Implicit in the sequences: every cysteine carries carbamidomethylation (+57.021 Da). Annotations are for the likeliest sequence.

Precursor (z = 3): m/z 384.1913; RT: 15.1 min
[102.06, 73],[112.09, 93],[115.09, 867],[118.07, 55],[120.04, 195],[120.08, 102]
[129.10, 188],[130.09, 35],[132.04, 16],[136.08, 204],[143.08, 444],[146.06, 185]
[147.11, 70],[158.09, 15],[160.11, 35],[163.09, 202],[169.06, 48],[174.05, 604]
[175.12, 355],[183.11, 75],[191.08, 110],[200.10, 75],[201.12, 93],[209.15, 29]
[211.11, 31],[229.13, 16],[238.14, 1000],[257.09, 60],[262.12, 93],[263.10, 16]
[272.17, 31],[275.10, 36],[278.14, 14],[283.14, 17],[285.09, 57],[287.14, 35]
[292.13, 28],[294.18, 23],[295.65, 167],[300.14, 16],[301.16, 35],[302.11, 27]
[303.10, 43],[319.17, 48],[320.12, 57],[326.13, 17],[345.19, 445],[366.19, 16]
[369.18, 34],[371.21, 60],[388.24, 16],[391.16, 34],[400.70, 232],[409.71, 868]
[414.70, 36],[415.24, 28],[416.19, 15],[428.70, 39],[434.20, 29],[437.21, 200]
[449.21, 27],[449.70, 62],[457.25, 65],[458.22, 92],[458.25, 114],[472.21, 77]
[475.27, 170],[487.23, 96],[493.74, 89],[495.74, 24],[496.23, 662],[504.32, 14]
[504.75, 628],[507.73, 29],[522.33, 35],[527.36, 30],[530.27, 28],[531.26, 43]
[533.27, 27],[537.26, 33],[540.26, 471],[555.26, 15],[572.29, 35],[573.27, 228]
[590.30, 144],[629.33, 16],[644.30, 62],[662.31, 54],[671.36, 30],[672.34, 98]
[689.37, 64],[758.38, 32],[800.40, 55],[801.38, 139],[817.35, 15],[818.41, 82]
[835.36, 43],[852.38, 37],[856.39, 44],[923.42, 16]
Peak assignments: 175.12 = y1; 388.24 = y3; 475.27 = y4; 238.14 = y4^2+; 590.30 = y5; 295.65 = y5^2+; 689.37 = y6; 345.19 = y6^2+; 818.41 = y7; 409.71 = y7^2+; 504.75 = y8^2+; 540.26 = y9^2+; 143.08 = b2; 158.09 = y1-17; 371.21 = y3-17; 458.25 = y4-17; 229.13 = y4-18^2+; 572.29 = y5-18; 573.27 = y5-17; 287.14 = y5-17^2+; 671.36 = y6-18; 672.34 = y6-17; 800.40 = y7-18; 801.38 = y7-17; 400.70 = y7-18^2+; 495.74 = y8-18^2+; 496.23 = y8-17^2+; 531.26 = y9-18^2+; 115.09 = a2; 262.12 = int(AW[+3.9949]); 292.13 = int(W[+3.9949]E-28); 301.16 = int(SGR); 302.11 = int(W[+3.9949]E-18); 320.12 = int(W[+3.9949]E); 391.16 = int(AW[+3.9949]E); 416.19 = int(DSGR); 102.06 = Imm-E; 112.09 = Imm-R-17
Rank 1: AAW[+3.9949]EVDSGRR
Certainty: good, 90%
Calculated mass: 1149.5527 Da
Precursor mass error: -0.5 ppm
Intensity explained: 66%
Cleavages seen: 8 of 9
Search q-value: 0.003
Organism: Homo sapiens
Observed mass: 1149.552 Da
Stretches of unproven order: G8-R9

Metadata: Sample organism: Homo sapiens. Sample details: material: right atrium biopsy; clinical group: mitral valve regurgitation; fraction: 9. Digested with trypsin. Fragmentation was carried out by HCD, with Q Exactive as the instrument.